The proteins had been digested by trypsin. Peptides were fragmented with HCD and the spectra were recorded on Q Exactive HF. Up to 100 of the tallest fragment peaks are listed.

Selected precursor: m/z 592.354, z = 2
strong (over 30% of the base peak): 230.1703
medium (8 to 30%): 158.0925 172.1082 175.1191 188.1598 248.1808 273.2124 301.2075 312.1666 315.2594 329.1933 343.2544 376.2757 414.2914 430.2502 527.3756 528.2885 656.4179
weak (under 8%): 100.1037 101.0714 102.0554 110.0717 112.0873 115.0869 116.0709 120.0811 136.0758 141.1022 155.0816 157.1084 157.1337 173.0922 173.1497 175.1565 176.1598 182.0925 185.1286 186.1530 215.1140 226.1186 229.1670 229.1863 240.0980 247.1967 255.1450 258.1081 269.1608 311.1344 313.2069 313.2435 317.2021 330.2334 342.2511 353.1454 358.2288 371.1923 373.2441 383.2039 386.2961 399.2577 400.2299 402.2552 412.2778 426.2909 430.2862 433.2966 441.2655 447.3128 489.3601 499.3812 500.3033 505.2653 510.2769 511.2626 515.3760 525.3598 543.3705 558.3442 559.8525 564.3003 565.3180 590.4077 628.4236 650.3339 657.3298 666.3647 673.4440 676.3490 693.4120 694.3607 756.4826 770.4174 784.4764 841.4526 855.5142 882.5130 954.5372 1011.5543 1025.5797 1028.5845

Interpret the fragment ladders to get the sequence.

Since the precursor at m/z 592.354 has charge 2+, its neutral mass is 1182.693 Da.

y ions in order from the C-terminus, measured from water plus a proton (19.018):
y1 175.1191: +156.1013 = R
y3 329.1933: +154.0742 = a gap that could be G + P
y4 400.2299: +71.0366 = A
y5 528.2885: +128.0586 = Q
y6 657.3298: +129.0413 = E
y7 770.4174: +113.0876 = L/I
y8 841.4526: +71.0352 = A
How far from the last y ion to MH+? 342.25 = L/I with the terminal +229.16

The b ions, taken from the N-terminus, build up from a proton (1.007):
b1 343.2544: +342.2471 = L/I with the terminal +229.16
b2 414.2914: +71.0370 = A
b3 527.3756: +113.0842 = L/I
b4 656.4179: +129.0423 = E
b5 784.4764: +128.0585 = Q
b6 855.5142: +71.0378 = A
Subtracting water and the last b ion from MH+: 310.18 = a gap, left open

These singly charged ions give only part of the sequence: [TMT6plex]-LALEQA<154.0742>R. I and L are not distinguished.

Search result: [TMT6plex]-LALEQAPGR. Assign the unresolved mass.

154.0742: PG, 154.074 by calculation
Peptide mass: 1182.692 Da (calculated).

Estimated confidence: 99%
Peak annotations: cleaved tag (230.1703); b1 (343.2544); b2 (414.2914); y3-NH3 (312.1666); y1 (175.1191); b3 (527.3756); b4 (656.4179); a1 (315.2594); y3 (329.1933); y1-NH3 (158.0925); y5 (528.2885); b5 (784.4764); y8 (841.4526); b6 (855.5142); y4 (400.2299); y5-NH3 (511.2626); y2-NH3 (215.1140); immonium R-NH3 (112.0873); immonium E (102.0554); y7 (770.4174); a2 (386.2961); a4 (628.4236); y4-NH3 (383.2039); immonium Q (101.0714); a3 (499.3812); a5 (756.4826); y1-H2O (157.1084); internal APG (226.1186); internal LEQ (371.1923); y6 (657.3298)